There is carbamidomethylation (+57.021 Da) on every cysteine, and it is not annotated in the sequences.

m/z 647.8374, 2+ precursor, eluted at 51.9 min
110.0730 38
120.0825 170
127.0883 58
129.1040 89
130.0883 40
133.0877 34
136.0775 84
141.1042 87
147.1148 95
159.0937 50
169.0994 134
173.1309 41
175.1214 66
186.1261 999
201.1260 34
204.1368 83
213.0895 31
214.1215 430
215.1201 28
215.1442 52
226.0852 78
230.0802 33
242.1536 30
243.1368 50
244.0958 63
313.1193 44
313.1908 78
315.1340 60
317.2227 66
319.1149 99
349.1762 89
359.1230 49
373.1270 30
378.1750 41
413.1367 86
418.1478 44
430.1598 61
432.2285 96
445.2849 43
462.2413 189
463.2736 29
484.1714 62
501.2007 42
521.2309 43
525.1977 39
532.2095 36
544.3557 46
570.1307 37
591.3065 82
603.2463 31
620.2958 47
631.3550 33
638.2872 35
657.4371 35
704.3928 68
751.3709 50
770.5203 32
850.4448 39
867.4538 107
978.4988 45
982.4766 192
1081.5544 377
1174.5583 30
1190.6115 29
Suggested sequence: NVVDYLELSDK
Estimated confidence: high, 99%
Theoretical neutral mass: 1293.6452 Da
Precursor mass error: +11.6 ppm
Bond coverage: 7 of 10
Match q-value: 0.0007
From protein: TrkA family potassium uptake protein (RAK27_16575, A0AAW9K6M1)
Protein positions: 136-146
Species: Carnobacterium maltaromaticum
Matched peaks:
147.1148  y1
349.1762  y3
591.3065  y5
704.3928  y6
867.4538  y7
982.4766  y8
1081.5544  y9
214.1215  b2
313.1908  b3
129.1040  y1-H2O
130.0883  y1-NH3
186.1261  a2
173.1309  internal-LS-CO
201.1260  internal-LS
243.1368  internal-LE
521.2309  internal-DYLE
136.0775  imm. Y

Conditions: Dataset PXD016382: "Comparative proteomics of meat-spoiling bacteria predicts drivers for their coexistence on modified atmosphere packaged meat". Sample conditions: material: bacterial cells; medium: meat simulation medium; time: exponential growth phase. Proteolysis was carried out with trypsin. Precursors were fragmented using HCD; instrument: Q Exactive HF-X.